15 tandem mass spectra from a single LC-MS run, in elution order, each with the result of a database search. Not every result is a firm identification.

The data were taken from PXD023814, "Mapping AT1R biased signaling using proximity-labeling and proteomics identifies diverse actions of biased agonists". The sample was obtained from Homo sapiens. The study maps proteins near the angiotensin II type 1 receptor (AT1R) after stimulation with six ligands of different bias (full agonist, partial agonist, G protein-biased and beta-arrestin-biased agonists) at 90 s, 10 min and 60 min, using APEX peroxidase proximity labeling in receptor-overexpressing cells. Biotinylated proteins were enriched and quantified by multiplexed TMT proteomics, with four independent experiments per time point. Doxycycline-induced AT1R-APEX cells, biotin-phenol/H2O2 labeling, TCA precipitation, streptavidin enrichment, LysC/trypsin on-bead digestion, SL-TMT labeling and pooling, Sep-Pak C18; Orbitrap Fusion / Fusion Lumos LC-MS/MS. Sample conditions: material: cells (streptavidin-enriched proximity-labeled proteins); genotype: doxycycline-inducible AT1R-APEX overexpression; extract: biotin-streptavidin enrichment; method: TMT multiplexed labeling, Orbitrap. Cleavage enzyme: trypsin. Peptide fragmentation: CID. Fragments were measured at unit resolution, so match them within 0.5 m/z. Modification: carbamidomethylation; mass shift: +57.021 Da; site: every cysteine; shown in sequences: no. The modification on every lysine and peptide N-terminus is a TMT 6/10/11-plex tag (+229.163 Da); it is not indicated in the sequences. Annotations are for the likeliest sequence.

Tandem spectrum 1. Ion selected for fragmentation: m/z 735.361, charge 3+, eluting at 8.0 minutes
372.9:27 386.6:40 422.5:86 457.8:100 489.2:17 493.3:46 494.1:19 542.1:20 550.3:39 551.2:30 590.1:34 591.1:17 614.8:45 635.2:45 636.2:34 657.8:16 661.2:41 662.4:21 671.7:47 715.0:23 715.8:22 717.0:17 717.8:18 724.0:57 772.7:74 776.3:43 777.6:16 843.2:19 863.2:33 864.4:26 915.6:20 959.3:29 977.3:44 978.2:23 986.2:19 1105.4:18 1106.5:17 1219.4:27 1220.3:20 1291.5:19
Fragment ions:
590.1 → y5
661.2 → y6
776.3 → y7
863.2 → y8
977.3 → y9
1105.4 → y10
1219.4 → y11
717.0 → y14++
635.2 → b3
386.6 → b4++
843.2 → b5
457.8 → b6++
550.3 → b8++
614.8 → b9++
671.7 → b10++
715.0 → b11++
772.7 → b12++
489.2 → y9++ or y4
493.3 → b7++ or a2
959.3 → b16++ or y9-H2O
591.1 → y5 13C
662.4 → y6 13C
978.2 → y9 13C
1220.3 → y11 13C
Rank 1: QYNHAAANQNSN[Deamidated]ATSNIR (prob. 65%) or QYNHAAANQNSNATSN[Deamidated]IR (prob. 25%)

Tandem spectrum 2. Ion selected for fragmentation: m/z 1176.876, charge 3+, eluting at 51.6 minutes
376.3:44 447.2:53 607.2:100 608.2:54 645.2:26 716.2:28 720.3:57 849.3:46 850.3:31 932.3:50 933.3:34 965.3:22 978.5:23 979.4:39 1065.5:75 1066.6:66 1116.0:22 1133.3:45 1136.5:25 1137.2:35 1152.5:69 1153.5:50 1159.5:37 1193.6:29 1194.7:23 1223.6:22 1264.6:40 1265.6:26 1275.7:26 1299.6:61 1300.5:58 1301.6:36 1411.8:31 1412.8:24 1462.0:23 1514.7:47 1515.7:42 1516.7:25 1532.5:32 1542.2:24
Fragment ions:
376.3 → y1
447.2 → y2
607.2 → y3
720.3 → y4
849.3 → y5
978.5 → y6
1065.5 → y7
1193.6 → y8
1264.6 → y9
1411.8 → y10
645.2 → b4
932.3 → b7
1152.5 → b9
1299.6 → b10
1514.7 → b12
1275.7 → b21++
850.3 → y5 13C
933.3 → b7 13C
1153.5 → b9 13C
1194.7 → y8 13C
1265.6 → y9 13C
1300.5 → b10 13C
1412.8 → y10 13C
1515.7 → b12 13C
Rank 1: EGTQASEGYFSQSQEEEFAQSEELCAK via the M+1 peak (prob. 65%) or EGTQASEGYFSQSQ[Deamidated]EEEFAQSEELCAK (prob. 10%) or EGTQASEGYFSQ[Deamidated]SQEEEFAQSEELCAK (prob. 10%) or none of these (prob. 15%)

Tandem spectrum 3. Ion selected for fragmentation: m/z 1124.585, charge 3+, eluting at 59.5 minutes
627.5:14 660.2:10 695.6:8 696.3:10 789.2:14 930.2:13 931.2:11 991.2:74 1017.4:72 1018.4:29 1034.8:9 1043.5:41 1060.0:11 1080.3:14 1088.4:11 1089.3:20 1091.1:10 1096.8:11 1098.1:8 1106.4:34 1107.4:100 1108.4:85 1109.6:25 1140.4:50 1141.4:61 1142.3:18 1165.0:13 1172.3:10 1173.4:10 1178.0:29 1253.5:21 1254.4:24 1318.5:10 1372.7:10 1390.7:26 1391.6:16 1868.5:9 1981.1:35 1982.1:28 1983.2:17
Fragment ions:
1043.5 → y9
1172.3 → y10
1981.1 → y18
991.2 → y18++
1060.0 → y19++
1178.0 → y21++
660.2 → b4
789.2 → b5
1017.4 → b7
1253.5 → b9
627.5 → b9++
1390.7 → b10
1165.0 → b19++
1091.1 → b18-H2O++
1318.5 → b22-H2O++
1088.4 → a8
696.3 → b17+++ or b10++
1372.7 → y12 or b10-H2O
1018.4 → b7 13C
1391.6 → b10 13C
1982.1 → y18 13C
Rank 1: ETSIELDVHHPPTVTLSIEPQTVQEGER via the M+1 peak (prob. 90%)
Monoisotopic mass: 3369.7255 Da

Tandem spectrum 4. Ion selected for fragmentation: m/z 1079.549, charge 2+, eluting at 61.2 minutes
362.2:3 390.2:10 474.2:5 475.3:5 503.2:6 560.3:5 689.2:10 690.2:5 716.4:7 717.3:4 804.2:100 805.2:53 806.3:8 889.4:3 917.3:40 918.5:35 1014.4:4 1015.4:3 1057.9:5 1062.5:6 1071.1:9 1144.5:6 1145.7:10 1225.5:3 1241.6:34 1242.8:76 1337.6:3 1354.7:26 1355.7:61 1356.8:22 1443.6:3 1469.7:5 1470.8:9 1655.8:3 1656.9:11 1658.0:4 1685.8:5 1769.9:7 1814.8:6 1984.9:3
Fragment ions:
474.2 → y4
716.4 → y6
1144.5 → y10
1241.6 → y11
1354.7 → y12
1469.7 → y13
1655.8 → y15
390.2 → b1
503.2 → b2
560.3 → b3
689.2 → b4
804.2 → b5
917.3 → b6
1014.4 → b7
1337.6 → y12-NH3
362.2 → a1
475.3 → a2
889.4 → a6
1656.9 → a13
690.2 → b4 13C
717.3 → y6 13C
805.2 → b5 13C
Rank 1: CLGEDLPPTTELEEGLR (prob. 99%)
Monoisotopic mass: 2157.0826 Da

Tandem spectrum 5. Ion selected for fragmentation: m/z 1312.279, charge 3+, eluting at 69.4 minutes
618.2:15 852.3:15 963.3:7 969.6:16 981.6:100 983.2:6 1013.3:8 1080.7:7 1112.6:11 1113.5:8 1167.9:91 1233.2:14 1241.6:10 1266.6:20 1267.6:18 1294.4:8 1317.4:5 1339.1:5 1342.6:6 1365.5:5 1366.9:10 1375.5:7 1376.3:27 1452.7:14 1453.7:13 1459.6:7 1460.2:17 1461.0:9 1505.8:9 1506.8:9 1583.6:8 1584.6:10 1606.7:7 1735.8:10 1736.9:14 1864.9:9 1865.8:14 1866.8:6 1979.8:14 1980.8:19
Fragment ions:
852.3 → y8
981.6 → y9
1266.6 → y12
1365.5 → y13
1452.7 → y14
618.2 → b3
1112.6 → b8
1241.6 → b9
1342.6 → b10
1505.8 → b11
1606.7 → b12
1735.8 → b13
1864.9 → b14
1979.8 → b15
1167.9 → b19++
963.3 → y9-H2O
1113.5 → b8 13C
1267.6 → y12 13C
1453.7 → y14 13C
1506.8 → b11 13C
1980.8 → b15 13C
Rank 1: MQEPGQIVETYTEEDPEGAM[Oxidation]SVVSVETSDDGTTR via the M+2 peak (prob. 90%)
Monoisotopic mass: 3931.7666 Da

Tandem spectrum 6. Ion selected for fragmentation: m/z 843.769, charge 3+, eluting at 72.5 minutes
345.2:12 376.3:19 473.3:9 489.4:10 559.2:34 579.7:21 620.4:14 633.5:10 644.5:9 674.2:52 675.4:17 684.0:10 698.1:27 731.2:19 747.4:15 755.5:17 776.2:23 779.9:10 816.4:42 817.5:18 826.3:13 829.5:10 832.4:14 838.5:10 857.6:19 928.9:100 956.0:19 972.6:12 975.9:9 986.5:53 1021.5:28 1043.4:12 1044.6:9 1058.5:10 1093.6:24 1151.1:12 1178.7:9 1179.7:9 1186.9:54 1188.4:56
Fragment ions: nothing assigned
Rank 1: no peptide assigned

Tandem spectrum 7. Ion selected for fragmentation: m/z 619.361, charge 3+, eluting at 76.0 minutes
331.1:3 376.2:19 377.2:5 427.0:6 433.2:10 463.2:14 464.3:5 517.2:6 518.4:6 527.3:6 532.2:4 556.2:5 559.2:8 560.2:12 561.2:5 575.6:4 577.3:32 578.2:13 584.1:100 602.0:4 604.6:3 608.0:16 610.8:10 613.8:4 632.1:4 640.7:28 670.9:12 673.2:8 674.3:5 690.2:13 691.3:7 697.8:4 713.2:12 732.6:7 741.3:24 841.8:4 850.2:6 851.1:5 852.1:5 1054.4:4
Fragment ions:
376.2 → y1
463.2 → y2
690.2 → y4
527.3 → b7++
584.1 → b8++
741.3 → b11++
560.2 → y3-NH3
518.4 → b7-H2O++
577.3 → y3 or b3
640.7 → y9++ or b9++
377.2 → y1 13C
464.3 → y2 13C
561.2 → y3-NH3 13C
691.3 → y4 13C
Rank 1: ALYQFSNLLNSK (prob. 85%) or none of these (prob. 15%)
Monoisotopic mass: 1855.0609 Da

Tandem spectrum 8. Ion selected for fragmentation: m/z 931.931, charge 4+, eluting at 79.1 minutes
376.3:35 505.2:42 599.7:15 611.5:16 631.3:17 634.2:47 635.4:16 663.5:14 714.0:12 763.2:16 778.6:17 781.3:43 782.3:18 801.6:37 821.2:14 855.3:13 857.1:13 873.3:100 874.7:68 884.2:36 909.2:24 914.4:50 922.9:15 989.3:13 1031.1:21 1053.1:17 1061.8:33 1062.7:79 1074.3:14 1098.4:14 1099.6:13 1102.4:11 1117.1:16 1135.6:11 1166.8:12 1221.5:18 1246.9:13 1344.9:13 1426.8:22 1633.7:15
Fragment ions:
376.3 → y1
505.2 → y2
634.2 → y3
781.3 → y4
909.2 → y5
599.7 → y7++
663.5 → y8++
801.6 → y10++
1102.4 → y15++
1166.8 → y16++
873.3 → b6
1098.4 → b8
631.3 → b9++
884.2 → b13++
1061.8 → b16++
1135.6 → b17++
855.3 → b6-H2O
874.7 → b13-H2O++
1053.1 → b16-H2O++
782.3 → y4 13C
Rank 1: ELDQGTPQYMENMEQVFEQCQQFEEK via the M+1 peak (prob. 65%) or ELDQGTPQYMEN[Deamidated]MEQVFEQCQQFEEK (prob. 10%) or none of these (prob. 25%)

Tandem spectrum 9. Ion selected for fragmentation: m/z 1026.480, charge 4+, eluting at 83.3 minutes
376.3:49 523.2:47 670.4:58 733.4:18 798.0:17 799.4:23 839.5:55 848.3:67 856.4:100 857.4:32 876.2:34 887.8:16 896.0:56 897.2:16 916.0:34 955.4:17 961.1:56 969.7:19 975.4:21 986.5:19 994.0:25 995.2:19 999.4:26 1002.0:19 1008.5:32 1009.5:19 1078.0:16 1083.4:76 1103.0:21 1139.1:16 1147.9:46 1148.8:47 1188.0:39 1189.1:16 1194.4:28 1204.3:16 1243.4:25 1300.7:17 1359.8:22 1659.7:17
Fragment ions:
376.3 → y1
523.2 → y2
670.4 → y3
799.4 → y4
856.4 → y5
955.4 → y6
876.2 → y14++
961.1 → y16++
1147.9 → y19++
1204.3 → y20++
848.3 → b6
798.0 → b13++
1139.1 → y19-H2O++
1300.7 → b23-H2O++
857.4 → y5 13C
Rank 1: TDADSESDNSDNNTIFVQGLGEGVSTDQVGEFFK with a sodium ion in place of a proton (+21.982 Da) (unlocalised) (prob. 40%) or none of these (prob. 60%)

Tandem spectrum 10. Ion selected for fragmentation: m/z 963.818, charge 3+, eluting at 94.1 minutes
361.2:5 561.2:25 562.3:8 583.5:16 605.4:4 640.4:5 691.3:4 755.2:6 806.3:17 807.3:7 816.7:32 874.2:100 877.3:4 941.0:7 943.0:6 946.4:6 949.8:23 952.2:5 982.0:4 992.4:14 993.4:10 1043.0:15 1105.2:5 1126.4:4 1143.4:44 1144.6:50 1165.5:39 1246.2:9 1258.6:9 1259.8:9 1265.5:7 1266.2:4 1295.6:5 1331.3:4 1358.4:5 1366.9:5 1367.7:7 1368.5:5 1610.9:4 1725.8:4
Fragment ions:
361.2 → y3
561.2 → y5
1143.4 → y11
1258.6 → y12
949.8 → y17++
1295.6 → y23++
691.3 → b4
806.3 → b5
877.3 → b6
992.4 → b7
816.7 → b12++
874.2 → b13++
1165.5 → b19++
1265.5 → b21++
1126.4 → y11-NH3
562.3 → y5 13C
993.4 → b7 13C
Rank 1: AVYQDADIYLLDDPLSAVDAEVSR + a sodium ion in place of a proton (+21.982 Da) (site open) (prob. 40%) or none of these (prob. 60%)

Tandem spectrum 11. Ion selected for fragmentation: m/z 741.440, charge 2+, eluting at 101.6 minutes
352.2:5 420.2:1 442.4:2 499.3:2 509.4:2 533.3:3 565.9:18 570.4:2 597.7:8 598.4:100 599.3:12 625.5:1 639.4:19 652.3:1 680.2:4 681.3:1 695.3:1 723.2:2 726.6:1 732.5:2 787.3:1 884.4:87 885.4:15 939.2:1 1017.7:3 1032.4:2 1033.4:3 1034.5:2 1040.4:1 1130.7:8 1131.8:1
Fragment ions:
352.2 → y2
884.4 → y7
598.4 → b4
1017.7 → b8
1130.7 → b9
570.4 → a4
599.3 → b4 13C
885.4 → y7 13C
1131.8 → b9 13C
Rank 1: VLGVPPPQIFW (prob. 99%)
Monoisotopic mass: 1480.8645 Da

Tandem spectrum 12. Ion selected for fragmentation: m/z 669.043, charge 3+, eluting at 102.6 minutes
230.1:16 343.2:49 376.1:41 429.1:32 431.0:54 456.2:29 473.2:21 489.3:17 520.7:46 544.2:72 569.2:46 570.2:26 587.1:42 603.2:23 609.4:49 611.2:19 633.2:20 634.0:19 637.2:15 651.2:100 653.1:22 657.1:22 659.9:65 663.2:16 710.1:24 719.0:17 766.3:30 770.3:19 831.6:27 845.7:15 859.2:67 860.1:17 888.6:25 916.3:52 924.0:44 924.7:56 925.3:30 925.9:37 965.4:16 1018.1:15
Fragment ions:
587.1 → y4
520.7 → y8++
719.0 → y12++
343.2 → b1
456.2 → b2
569.2 → b3
965.4 → b7
859.2 → b13++
916.3 → b14++
766.3 → b12++ or y13-H2O++
663.2 → precursor-H2O+++
Rank 1: LLIPVAEGMNEIWLR, carrying a sodium ion in place of a proton (+21.982 Da) at an undetermined site (prob. 35%) or none of these (prob. 65%)

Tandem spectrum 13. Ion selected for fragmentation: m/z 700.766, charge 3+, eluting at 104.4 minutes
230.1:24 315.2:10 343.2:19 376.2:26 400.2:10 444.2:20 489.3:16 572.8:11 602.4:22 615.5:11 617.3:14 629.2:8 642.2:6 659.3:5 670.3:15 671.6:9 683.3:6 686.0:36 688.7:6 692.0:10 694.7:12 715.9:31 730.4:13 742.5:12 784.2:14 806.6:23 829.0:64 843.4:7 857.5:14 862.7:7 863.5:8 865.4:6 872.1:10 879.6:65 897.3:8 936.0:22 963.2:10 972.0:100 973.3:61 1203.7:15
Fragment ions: nothing assigned
Rank 1: unknown

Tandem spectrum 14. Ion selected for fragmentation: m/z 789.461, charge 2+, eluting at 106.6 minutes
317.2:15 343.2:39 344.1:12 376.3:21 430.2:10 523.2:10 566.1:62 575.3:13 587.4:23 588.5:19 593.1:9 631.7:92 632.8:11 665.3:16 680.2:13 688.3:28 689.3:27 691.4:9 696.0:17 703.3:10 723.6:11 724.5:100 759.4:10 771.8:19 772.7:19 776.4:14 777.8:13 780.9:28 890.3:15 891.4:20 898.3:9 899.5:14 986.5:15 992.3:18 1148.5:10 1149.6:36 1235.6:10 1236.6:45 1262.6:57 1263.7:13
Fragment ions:
317.2 → y3
430.2 → y4
680.2 → y6
1235.6 → y11
343.2 → b1
587.4 → b3
688.3 → b4
575.3 → y5-H2O
776.4 → y7-NH3
Rank 1: LPFTPLSYIQGL (prob. 99%)
Monoisotopic mass: 1576.9068 Da

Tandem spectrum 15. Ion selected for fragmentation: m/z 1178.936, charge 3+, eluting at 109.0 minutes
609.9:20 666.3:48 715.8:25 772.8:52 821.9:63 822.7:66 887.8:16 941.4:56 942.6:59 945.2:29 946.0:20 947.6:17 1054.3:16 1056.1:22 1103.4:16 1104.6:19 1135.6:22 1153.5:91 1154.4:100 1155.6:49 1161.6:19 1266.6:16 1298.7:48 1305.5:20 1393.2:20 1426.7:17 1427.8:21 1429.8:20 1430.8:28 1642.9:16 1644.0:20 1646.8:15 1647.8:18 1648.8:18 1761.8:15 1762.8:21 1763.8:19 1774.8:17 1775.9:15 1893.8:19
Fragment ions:
941.4 → y6
1153.5 → y8
1266.6 → y9
1426.7 → y10
1646.8 → y12
1103.4 → b7
609.9 → b8++
666.3 → b9++
1430.8 → b10
715.8 → b10++
772.8 → b11++
1644.0 → b12
822.7 → b12++
1774.8 → b13
887.8 → b13++
945.2 → b14++
1647.8 → y12 13C
1775.9 → b13 13C
Rank 1: VFHYVLDN[Deamidated]LVNVMNGYCLPDPFFSSK (prob. 25%) or VFHYVLDNLVNVMN[Deamidated]GYCLPDPFFSSK (prob. 20%) or none of these (prob. 55%)